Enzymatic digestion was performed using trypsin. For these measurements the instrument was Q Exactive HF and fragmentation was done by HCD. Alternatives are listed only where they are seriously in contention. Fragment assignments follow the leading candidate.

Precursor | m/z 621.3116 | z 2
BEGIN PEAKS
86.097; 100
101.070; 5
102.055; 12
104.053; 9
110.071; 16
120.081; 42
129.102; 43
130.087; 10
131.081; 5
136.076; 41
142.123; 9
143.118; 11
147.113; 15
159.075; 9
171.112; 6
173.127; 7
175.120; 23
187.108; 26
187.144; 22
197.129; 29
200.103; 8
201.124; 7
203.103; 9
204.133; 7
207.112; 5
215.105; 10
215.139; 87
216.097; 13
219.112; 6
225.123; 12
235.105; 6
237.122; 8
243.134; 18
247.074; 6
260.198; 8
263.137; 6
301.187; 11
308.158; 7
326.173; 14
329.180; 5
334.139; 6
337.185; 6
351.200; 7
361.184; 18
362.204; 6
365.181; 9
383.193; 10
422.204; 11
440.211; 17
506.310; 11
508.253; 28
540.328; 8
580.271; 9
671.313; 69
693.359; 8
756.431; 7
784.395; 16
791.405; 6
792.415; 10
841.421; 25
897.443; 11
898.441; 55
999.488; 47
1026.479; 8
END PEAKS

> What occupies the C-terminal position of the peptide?
Arginine, i.e. R.

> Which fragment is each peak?
175.120 y1, 361.184 y3, 508.253 y4, 671.313 y5, 784.395 y6, 841.421 y7, 898.441 y8, 999.488 y9, 243.134 b2, 225.123 b2-H2O, 326.173 b3-H2O, 383.193 b4-H2O, 440.211 b5-H2O, 102.055 a1, 215.139 a2, 131.081 int TG-CO, 143.118 int GI-CO, 159.075 int TG, 171.112 int GI, 216.097 int TGG, 329.180 int LTGG, 334.139 int FGE, 86.097 imm L/I, 120.081 imm F, 136.076 imm Y

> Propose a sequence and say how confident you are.
1. ELTGGIYFGER 99%

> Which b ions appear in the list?
b2.

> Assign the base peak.
The ion imm L/I accounts for m/z 86.097: the immonium ion of leucine or isoleucine.

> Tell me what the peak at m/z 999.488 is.
The ion y9 accounts for m/z 999.488: the last 9 residues (TGGIYFGER), charge 1+.